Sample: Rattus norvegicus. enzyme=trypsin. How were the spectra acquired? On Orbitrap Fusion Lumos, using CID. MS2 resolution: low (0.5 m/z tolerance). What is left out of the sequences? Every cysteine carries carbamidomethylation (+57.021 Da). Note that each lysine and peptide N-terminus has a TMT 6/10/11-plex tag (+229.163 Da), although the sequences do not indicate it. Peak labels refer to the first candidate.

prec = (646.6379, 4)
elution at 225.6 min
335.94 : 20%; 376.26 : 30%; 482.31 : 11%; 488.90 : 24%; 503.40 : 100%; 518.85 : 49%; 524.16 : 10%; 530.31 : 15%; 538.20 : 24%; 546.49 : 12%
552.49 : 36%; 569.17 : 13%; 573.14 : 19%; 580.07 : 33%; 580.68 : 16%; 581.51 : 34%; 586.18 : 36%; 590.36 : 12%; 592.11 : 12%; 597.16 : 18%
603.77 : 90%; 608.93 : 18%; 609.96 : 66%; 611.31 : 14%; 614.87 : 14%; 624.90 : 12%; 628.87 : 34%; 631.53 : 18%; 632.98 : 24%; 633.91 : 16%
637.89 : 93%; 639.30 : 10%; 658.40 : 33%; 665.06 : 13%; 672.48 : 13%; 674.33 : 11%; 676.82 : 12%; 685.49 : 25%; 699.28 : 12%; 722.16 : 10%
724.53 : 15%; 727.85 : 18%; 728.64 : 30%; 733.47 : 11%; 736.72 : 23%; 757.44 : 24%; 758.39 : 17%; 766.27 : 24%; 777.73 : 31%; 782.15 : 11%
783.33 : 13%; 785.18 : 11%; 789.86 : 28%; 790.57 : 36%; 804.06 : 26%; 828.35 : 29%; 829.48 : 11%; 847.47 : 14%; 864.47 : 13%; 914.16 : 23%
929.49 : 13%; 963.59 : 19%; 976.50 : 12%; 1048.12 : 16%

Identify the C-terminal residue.
Arginine, i.e. R.

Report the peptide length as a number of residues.
Length: 19 residues.

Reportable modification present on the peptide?
Modifications to report: none.

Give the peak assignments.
{"b4(2+)": 503.40, "b10(3+)": 518.85, "y4": 530.31, "b12(3+)": 586.18, "b13(3+)": 609.96, "y5": 658.40, "b9(2+)": 727.85, "y6": 757.44, "b10(2+)": 777.73, "y15(2+)": 789.86, "y7 or b11(2+)": 828.35, "y16(2+)": 847.47, "b13(2+)": 914.16, "y8": 929.49, "b14(2+)": 963.59}

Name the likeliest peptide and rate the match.
  FRKDPPLAAVTTAVQELLR, probability 99%

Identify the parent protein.
SKI2 subunit of superkiller complex (Skic2, A0ABK0KVJ4), residues 950 to 968; it is shared, with other genes numbering 1.